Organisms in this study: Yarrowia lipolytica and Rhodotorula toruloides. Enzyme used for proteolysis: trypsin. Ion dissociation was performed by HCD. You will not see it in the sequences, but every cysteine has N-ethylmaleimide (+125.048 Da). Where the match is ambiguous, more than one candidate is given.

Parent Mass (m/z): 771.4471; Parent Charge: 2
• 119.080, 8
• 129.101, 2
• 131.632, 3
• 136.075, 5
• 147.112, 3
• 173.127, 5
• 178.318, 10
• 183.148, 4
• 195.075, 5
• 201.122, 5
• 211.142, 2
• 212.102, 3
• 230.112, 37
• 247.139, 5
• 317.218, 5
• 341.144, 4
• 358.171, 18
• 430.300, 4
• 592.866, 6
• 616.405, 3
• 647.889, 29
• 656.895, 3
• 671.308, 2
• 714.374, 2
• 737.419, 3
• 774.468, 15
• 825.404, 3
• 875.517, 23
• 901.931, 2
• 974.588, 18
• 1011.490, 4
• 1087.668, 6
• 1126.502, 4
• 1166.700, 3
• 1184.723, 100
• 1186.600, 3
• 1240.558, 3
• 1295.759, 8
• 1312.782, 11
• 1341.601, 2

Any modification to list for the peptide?
No, none to report.

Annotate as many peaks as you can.
m/z 147.11: y1
m/z 317.22: y3
m/z 430.30: y4
m/z 616.41: y6
m/z 774.47: y8
m/z 875.52: y9
m/z 974.59: y10
m/z 1087.67: y11
m/z 1184.72: y12
m/z 592.87: y12++
m/z 1312.78: y13
m/z 656.90: y13++
m/z 230.11: b2
m/z 358.17: b3
m/z 129.10: y1-H2O
m/z 1166.70: y12-H2O
m/z 1295.76: y13-NH3
m/z 647.89: y13-H2O++
m/z 212.10: b2-H2O
m/z 341.14: b3-NH3
m/z 173.13: internal VT-CO
m/z 183.15: internal PI-CO
m/z 201.12: internal VT
m/z 211.14: internal PI

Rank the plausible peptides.
TQQPIVTGTSVLGLK (confidence 99%)